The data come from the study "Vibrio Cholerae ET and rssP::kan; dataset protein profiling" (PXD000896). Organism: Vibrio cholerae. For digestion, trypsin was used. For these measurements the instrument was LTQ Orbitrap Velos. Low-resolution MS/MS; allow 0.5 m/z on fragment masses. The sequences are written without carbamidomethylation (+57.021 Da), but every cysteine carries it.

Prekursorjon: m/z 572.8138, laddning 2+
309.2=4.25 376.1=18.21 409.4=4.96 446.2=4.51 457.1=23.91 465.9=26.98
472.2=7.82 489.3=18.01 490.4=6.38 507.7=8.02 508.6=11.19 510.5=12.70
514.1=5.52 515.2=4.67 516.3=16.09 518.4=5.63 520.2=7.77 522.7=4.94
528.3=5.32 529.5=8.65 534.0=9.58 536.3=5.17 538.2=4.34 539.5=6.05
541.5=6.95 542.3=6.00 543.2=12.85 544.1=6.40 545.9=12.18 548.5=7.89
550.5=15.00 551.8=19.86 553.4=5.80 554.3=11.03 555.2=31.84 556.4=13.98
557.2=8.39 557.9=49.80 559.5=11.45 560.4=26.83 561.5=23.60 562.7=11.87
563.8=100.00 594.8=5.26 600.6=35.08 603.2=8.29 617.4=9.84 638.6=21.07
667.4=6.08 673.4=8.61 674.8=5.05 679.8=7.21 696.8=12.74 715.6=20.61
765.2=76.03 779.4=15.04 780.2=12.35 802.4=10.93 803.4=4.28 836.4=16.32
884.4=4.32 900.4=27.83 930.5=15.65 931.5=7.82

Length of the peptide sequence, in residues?
Peptide length = 10 residues.

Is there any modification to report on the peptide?
No, there is none to report.

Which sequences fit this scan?
ITQEINGELK, 99%

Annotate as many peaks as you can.
563.8 is prec-18(2+); 465.9 is y8(2+); 560.4 is y5; 516.3 is y9(2+); 930.5 is y8; 802.4 is y7; 673.4 is y6; 472.2 is b4; 931.5 is y8 M+1; 446.2 is y4; 803.4 is y7 M+1

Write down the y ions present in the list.
y4, y5, y6, y7, y8 and y9.

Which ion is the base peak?
The peak at m/z 563.8 is prec-18(2+): the whole peptide after loss of water.